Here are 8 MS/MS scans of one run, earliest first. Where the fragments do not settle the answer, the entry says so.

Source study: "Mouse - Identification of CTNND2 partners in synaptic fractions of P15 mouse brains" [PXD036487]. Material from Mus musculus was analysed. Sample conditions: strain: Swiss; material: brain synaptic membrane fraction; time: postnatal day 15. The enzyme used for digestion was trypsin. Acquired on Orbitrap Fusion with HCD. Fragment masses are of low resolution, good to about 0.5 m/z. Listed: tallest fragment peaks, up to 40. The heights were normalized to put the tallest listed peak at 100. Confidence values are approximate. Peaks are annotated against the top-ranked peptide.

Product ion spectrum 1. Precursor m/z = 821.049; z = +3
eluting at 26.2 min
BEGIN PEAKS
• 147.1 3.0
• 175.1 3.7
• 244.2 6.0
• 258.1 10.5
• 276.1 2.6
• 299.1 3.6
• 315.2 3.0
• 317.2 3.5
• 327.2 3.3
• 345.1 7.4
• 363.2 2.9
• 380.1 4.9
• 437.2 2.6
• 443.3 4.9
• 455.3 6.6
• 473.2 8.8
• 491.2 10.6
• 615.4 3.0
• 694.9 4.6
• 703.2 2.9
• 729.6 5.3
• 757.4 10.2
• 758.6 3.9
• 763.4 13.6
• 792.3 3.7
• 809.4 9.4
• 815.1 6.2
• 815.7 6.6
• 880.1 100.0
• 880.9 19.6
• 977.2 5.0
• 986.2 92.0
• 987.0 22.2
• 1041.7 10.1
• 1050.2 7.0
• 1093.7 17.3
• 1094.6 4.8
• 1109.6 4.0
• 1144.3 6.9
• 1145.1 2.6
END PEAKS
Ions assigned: 244.2: y2+; 315.2: y3+; 443.3: y4+; 615.4: y6+; 880.1: y16++; 986.2: y18++; 1050.2: y19++; 1093.7: y20++; 729.6: y20+++; 1144.3: y21++; 763.4: y21+++; 792.3: y22+++; 175.1: b2+; 276.1: b3+; 363.2: b4+; 491.2: b5+; 703.2: b7+; 1109.6: b21++; 258.1: b3-H2O+; 345.1: b4-H2O+; 473.2: b5-H2O+; 757.4: y21-H2O+++ or y21-NH3+++
Peptide candidates:
- SSTSQPDPRTETSEDDLGDKAPK (confident)

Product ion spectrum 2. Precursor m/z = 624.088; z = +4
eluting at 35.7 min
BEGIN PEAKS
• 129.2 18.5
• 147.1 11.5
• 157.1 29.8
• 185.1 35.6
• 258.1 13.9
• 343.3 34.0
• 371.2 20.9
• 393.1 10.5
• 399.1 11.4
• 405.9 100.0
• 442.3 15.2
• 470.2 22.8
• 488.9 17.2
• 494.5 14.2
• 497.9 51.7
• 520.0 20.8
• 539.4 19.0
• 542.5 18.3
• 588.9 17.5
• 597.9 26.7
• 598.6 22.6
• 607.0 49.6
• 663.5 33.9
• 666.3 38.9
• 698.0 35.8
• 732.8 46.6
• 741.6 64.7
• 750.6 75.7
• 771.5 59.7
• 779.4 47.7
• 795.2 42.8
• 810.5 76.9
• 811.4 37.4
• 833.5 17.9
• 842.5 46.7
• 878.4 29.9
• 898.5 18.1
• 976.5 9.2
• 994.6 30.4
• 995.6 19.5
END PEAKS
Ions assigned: 147.1: y1+; 343.3: y3+; 442.3: y4+; 539.4: y5+; 810.5: y8+; 405.9: y8++; 994.6: y10+; 497.9: y10++; 520.0: b10++; 607.0: b12++; 663.5: b13++; 750.6: b15++; 842.5: b17++; 129.2: y1-H2O+; 976.5: y10-H2O+; 597.9: b12-H2O++; 698.0: b14-H2O++; 741.6: b15-H2O++; 833.5: b17-H2O++; 811.4: y8+ isotope; 995.6: y10+ isotope
Peptide candidates:
- KGRPALASQESSLSSPSPSSPVPVK (probable)

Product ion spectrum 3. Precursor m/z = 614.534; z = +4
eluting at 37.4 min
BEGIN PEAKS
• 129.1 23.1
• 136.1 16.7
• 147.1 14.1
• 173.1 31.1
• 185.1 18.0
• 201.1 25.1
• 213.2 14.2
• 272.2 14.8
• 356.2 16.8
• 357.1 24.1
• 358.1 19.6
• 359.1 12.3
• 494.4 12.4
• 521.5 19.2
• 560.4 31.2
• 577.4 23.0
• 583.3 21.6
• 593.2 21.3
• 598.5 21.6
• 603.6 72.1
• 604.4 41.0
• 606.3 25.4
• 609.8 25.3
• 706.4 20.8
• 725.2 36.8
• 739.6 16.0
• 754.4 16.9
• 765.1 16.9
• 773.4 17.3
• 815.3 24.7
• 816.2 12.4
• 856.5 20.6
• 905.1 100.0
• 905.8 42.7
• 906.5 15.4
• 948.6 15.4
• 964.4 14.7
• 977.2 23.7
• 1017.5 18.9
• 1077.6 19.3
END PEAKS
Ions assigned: 147.1: y1+; 964.4: y9+; 754.4: y13++; 856.5: y15++; 905.1: y16++; 603.6: y16+++; 977.2: y18++; 1077.6: y20++; 201.1: b2+; 560.4: b6+; 129.1: y1-H2O+; 606.3: y11-H2O++; 173.1: a2+; 773.4: a9+; 948.6: y17++ or b10+; 136.1: immonium Y
Peptide candidates:
- ISTSNGSPGFDYHQPGDKFDASK (probable)

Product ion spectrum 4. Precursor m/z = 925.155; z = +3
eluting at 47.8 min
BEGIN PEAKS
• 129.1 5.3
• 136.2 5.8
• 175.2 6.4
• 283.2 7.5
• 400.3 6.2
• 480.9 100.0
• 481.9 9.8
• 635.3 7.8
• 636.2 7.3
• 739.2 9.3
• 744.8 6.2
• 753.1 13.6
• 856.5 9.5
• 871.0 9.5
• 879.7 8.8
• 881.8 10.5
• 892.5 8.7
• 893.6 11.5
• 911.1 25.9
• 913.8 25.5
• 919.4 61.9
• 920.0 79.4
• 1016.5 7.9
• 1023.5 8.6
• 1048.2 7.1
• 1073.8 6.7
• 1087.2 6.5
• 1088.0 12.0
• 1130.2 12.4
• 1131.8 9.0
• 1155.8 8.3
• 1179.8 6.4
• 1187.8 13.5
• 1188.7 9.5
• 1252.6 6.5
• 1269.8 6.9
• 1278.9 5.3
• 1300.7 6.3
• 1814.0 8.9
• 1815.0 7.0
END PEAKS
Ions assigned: 175.2: y1+; 400.3: y3+; 480.9: y8++; 1269.8: y11+; 635.3: y11++; 739.2: b7+; 753.1: b15++; 1814.0: b18+; 1187.8: b23++; 856.5: y7-NH3+; 1252.6: y11-NH3+; 1179.8: y22-H2O++; 881.8: y25-H2O+++ or y25-NH3+++; 919.4: p-H2O+++; 1815.0: b18+ isotope
Peptide candidates:
- LAGRDLLSTPHTNGAPPDSGFLRPQR (possible)

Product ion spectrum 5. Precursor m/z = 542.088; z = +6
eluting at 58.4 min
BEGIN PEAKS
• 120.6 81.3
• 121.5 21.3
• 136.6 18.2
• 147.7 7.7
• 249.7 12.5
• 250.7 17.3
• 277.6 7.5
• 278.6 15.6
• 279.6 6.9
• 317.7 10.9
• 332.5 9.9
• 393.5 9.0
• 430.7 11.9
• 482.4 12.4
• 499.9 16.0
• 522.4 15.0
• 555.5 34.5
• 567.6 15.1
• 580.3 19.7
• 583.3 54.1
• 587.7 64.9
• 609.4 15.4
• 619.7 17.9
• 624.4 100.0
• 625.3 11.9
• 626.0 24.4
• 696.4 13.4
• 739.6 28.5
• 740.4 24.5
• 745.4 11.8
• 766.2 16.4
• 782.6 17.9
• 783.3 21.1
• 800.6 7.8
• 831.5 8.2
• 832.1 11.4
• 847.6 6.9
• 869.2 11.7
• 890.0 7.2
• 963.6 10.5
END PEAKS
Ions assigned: 430.7: y4+; 567.6: y5+; 800.6: y14++; 869.2: y15++; 393.5: b3+; 522.4: b4+; 609.4: b5+; 739.6: y19+++ or b6-NH3+; 782.6: y7-NH3+ or y20+++
Peptide candidates:
- NYDESFFEDQVHHRPPASEYTMHLGLK (probable)

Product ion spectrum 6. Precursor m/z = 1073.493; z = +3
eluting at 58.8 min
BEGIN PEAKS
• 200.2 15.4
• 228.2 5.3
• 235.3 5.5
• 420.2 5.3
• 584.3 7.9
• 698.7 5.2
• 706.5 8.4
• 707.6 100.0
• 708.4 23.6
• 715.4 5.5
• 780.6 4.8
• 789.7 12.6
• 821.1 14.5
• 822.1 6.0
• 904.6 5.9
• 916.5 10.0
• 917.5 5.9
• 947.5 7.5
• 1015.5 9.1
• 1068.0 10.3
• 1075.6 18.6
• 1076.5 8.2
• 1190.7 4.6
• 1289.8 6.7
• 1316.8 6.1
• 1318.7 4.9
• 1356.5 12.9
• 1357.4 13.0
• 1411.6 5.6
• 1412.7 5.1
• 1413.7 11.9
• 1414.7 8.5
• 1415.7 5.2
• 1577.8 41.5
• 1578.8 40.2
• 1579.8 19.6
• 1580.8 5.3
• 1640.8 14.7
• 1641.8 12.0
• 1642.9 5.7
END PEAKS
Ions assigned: 584.3: y5+; 1411.6: y11+; 706.5: y11++; 1075.6: y19++; 1190.7: y21++; 1289.8: y23++; 420.2: b7++; 904.6: b17++; 1015.5: b27+++; 1412.7: y11+ isotope
Peptide candidates:
- DHMKEPTETPGPFSPGVPWEYHDPTPNR (possible)

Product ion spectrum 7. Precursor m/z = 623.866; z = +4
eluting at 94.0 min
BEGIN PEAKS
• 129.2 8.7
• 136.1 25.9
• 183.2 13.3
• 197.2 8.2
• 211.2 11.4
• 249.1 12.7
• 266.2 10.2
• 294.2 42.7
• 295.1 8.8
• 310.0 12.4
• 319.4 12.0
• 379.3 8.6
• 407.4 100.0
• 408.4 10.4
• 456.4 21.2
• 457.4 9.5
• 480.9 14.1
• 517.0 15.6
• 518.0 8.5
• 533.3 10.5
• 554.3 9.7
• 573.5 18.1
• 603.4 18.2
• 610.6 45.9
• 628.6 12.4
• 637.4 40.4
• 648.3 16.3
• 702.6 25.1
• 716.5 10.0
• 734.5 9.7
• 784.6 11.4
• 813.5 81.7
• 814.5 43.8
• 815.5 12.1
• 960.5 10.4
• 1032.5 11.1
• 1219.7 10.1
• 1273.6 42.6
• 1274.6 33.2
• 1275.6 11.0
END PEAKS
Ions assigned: 456.4: y4+; 603.4: y5+; 716.5: y6+; 813.5: y7+; 407.4: y7++; 1219.7: y11+; 610.6: y11++; 533.3: b4+; 1032.5: b9+; 517.0: b9++; 573.5: b10++; 1273.6: b11+; 637.4: b11++; 734.5: b13++; 129.2: y1-H2O+; 628.6: b11-H2O++; 136.1: immonium Y; 814.5: y7+ isotope; 1274.6: b11+ isotope
Peptide candidates:
- YRNVLSGQNLQPPVIPLFPVIK (probable)

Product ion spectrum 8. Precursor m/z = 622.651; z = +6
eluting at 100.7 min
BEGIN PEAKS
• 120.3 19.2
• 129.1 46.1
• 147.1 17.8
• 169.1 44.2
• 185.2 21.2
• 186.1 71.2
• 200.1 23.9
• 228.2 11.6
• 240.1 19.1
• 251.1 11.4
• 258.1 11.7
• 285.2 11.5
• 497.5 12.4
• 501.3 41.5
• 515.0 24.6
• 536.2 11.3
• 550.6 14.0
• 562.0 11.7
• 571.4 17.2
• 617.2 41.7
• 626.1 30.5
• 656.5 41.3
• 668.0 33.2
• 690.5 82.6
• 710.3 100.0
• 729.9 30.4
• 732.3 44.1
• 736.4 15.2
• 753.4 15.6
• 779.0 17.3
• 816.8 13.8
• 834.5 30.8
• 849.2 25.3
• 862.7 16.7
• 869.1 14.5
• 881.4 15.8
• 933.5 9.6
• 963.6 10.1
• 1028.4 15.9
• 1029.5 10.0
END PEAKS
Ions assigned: 147.1: y1+; 501.3: y4+; 251.1: y4++; 753.4: y6+; 881.4: y7+; 1028.4: y8+; 515.0: y8++; 571.4: y9++; 656.5: y11++; 729.9: y12++; 869.1: y14++; 779.0: y19+++; 816.8: y20+++; 186.1: b2+; 285.2: b3+; 129.1: y1-H2O+; 258.1: y2-NH3+; 736.4: y6-NH3+; 169.1: b2-NH3+; 1029.5: y8+ isotope
Peptide candidates:
- GQVLFDRVCEHLNLLEKDYFGLLFQDHPEQK (probable)